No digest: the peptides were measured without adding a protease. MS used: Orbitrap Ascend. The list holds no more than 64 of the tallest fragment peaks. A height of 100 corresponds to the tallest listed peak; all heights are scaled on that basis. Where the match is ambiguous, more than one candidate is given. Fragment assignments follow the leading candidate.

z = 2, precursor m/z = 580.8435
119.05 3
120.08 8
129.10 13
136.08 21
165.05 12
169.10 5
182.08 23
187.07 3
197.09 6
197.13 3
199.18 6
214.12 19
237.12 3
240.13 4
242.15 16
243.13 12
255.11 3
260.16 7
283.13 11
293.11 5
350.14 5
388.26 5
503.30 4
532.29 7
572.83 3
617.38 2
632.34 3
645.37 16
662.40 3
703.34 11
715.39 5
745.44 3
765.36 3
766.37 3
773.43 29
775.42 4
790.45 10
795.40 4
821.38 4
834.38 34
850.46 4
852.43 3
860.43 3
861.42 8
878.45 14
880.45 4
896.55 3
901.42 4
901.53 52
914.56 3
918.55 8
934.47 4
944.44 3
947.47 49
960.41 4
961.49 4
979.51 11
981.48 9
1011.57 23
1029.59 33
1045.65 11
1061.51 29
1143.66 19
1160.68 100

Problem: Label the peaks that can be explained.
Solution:
y2 +QL	260.16
y3 +K	388.26
y8	1045.65
b4	532.29
b5 +L	645.37
b6 +Q	773.43
b7 +K	901.53
b8 +Q	1029.59
y2-18	242.15
y2-17	243.13
b2-17	255.11
b8-18	1011.57
a5	617.38
a6	745.44
prec	1160.68
Imm-F	120.08

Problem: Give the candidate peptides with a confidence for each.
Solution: {"DRFLLQKQL": "99%"}
Further peaks fit a co-eluting peptide: VNIMRTYTY [z=2] - y1 182.08, b2 214.12, y2 283.13, y5 703.34, b6 715.39, y6 834.38, b7 878.45, y7 947.47, b8 979.51, y8 1061.51